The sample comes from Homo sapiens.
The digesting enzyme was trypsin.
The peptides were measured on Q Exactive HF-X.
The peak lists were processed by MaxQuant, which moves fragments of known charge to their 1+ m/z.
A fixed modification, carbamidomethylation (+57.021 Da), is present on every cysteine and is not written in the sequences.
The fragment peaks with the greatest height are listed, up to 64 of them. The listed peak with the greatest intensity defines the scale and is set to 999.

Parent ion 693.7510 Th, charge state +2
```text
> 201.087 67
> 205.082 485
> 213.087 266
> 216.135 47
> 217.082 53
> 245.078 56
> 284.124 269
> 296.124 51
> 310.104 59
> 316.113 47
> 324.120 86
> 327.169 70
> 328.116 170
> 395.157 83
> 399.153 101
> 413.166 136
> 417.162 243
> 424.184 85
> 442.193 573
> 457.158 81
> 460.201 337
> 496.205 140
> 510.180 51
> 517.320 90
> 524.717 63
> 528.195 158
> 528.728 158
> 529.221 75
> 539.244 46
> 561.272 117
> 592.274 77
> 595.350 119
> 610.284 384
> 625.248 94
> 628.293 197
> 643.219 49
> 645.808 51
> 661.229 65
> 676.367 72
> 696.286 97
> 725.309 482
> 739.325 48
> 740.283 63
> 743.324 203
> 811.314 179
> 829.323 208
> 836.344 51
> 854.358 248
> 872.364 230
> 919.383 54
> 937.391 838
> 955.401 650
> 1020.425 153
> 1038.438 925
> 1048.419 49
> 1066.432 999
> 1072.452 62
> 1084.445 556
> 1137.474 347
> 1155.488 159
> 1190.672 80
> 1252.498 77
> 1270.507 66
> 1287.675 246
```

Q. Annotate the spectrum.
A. 205.082 is y2 | 217.082 is b2 | 460.201 is b4 | 628.293 is b6 | 743.324 is b7 | 872.364 is b8 | 316.113 is y3-H2O | 417.162 is y4-H3PO4 | 661.229 is y6-H3PO4 | 829.323 is y8-H3PO4 | 1072.452 is y10-H3PO4 | 327.169 is b3-H2O | 442.193 is b4-H2O | 539.244 is b5-H2O | 610.284 is b6-H2O | 725.309 is b7-H2O | 854.358 is b8-H2O | 955.401 is b9-H3PO4 | 1084.445 is b10-H3PO4 | 1155.488 is b11-H3PO4 | 201.087 is internal EA | 213.087 is internal DP | 216.135 is internal SK | 245.078 is internal DE | 284.124 is internal DPA | 399.153 is internal DPAD | 413.166 is internal PADE

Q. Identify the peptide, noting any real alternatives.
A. ESKDPADET[Phospho]EAD, 99%

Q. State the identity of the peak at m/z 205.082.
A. m/z 205.082 corresponds to y2, i.e. the last 2 residues (AD), charge 1+.

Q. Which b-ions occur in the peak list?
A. b2, b4, b6, b7 and b8.

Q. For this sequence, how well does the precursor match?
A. The error is +0.2 ppm relative to the theoretical m/z of 693.7509.